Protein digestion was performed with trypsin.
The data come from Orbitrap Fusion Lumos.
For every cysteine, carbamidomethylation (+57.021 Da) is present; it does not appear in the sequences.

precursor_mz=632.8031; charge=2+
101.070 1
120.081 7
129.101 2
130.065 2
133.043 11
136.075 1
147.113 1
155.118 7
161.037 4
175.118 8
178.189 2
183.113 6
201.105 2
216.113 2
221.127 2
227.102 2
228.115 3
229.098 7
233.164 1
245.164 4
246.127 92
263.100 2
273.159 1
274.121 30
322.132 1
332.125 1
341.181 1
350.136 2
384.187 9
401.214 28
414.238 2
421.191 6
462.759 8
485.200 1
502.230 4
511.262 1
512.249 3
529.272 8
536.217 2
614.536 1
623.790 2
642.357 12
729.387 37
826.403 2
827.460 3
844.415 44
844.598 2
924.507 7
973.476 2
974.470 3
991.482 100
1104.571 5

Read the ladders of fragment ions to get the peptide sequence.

For the precursor at m/z 632.8031 in charge state 2+, the neutral mass is 1263.592 Da.

Stepping through the y ions from the C-terminus, beginning from water plus a proton (19.018):
y1 175.118: +156.100 = R
y3 401.214: +226.096 = perhaps E + P (order unknown)
y4 529.272: +128.058 = Q
y5 642.357: +113.085 = L/I
y6 729.387: +87.030 = S
y7 844.415: +115.028 = D
y8 991.482: +147.067 = F
y9 1104.571: +113.089 = L/I
Step from the final y ion to the whole peptide (MH+): 160.03 = C(+57.02)

Start at 1.007 (a proton) and follow the b series from the N-terminus:
b2 274.121: +273.114 = perhaps C(+57.02) + L/I, or S + W (order unknown)
b3 421.191: +147.070 = F
b4 536.217: +115.026 = D

These steps get as far as CLFDSLQ[226.096]R, leaving the gaps open. Any L could be I.

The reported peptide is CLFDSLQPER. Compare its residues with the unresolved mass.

Gap 226.096 -> PE (226.095)
The whole peptide comes to 1263.592 Da, against 1263.592 measured.

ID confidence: 99%
Assignments: {"y1": 175.118, "y3": 401.214, "y4": 529.272, "y5": 642.357, "y6": 729.387, "y7": 844.415, "y8": 991.482, "y9": 1104.571, "b2": 274.121, "b3": 421.191, "b4": 536.217, "y3-NH3": 384.187, "y4-H2O": 511.262, "y4-NH3": 512.249, "y7-H2O": 826.403, "y8-H2O": 973.476, "a1": 133.043, "a2": 246.127, "precursor-H2O++": 623.790, "int(PE)": 227.102, "int(FD)": 263.100, "int(FDS-H2O)": 332.125, "int(FDS)": 350.136, "imm. Q": 101.070, "imm. F": 120.081}